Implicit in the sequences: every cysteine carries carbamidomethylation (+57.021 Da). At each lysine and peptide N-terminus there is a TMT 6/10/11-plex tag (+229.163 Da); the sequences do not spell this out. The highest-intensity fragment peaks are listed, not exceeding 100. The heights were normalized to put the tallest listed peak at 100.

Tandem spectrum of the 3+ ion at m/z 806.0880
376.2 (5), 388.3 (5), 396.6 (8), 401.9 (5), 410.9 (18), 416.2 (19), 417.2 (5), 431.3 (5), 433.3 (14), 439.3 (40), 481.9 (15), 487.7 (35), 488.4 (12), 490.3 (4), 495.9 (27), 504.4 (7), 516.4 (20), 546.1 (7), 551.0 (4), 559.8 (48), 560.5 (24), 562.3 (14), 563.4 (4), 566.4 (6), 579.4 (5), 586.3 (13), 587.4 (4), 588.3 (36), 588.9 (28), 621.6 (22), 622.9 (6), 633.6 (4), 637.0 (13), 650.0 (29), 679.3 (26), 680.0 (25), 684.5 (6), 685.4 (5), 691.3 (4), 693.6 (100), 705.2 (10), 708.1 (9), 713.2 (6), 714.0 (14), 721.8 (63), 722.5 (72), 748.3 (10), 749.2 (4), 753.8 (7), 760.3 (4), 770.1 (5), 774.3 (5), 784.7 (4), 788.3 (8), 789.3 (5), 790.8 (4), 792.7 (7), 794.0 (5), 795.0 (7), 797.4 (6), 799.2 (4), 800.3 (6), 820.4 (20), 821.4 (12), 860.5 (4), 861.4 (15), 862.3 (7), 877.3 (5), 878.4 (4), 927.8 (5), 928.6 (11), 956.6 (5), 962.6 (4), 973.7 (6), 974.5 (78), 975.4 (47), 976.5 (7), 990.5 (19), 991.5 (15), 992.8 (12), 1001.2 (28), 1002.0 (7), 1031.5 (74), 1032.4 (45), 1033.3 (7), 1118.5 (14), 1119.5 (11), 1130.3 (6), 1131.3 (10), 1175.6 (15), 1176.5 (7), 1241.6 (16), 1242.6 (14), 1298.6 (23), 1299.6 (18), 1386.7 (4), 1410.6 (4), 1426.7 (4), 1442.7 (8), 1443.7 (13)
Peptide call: GEP[Oxidation]GPHGIQGPIGP[Oxidation]P[Oxidation]GEEGK - 0.70 or another sequence or form - 0.30
Neutral mass: 2415.242 Da
Marked peaks: 376.2 [y1] | 433.3 [y2] | 562.3 [y3] | 691.3 [y4] | 748.3 [y5] | 861.4 [y6] | 974.5 [y7] | 487.7 [y7^2+] | 1031.5 [y8] | 516.4 [y8^2+] | 1241.6 [y10] | 621.6 [y10^2+] | 1298.6 [y11] | 650.0 [y11^2+] | 1426.7 [y12] | 714.0 [y12^2+] | 1001.2 [y18^2+] | 416.2 [b2] | 586.3 [b4] | 820.4 [b6] | 410.9 [b6^2+] | 877.3 [b7] | 439.3 [b7^2+] | 990.5 [b8] | 495.9 [b8^2+] | 1118.5 [b9] | 559.8 [b9^2+] | 1175.6 [b10] | 588.3 [b10^2+] | 637.0 [b11^2+] | 693.6 [b12^2+] | 1442.7 [b13] | 721.8 [b13^2+] | 992.8 [b18^2+ or y18-NH3^2+] | 417.2 [b2 isotope] | 563.4 [y3 isotope] | 587.4 [b4 isotope] | 749.2 [y5 isotope] | 821.4 [b6 isotope] | 862.3 [y6 isotope] | 975.4 [y7 isotope] | 991.5 [b8 isotope] | 1032.4 [y8 isotope] | 1119.5 [b9 isotope] | 1176.5 [b10 isotope] | 1242.6 [y10 isotope] | 1299.6 [y11 isotope]

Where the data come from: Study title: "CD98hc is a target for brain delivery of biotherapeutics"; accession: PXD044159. The sample under study is from Homo sapiens. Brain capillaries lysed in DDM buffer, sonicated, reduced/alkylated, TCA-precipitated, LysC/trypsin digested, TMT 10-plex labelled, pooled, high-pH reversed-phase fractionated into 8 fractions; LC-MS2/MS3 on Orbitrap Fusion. Protein cleavage by trypsin. Recorded with CID fragmentation (instrument: Orbitrap Fusion). Fragment masses are of low resolution, good to about 0.5 m/z.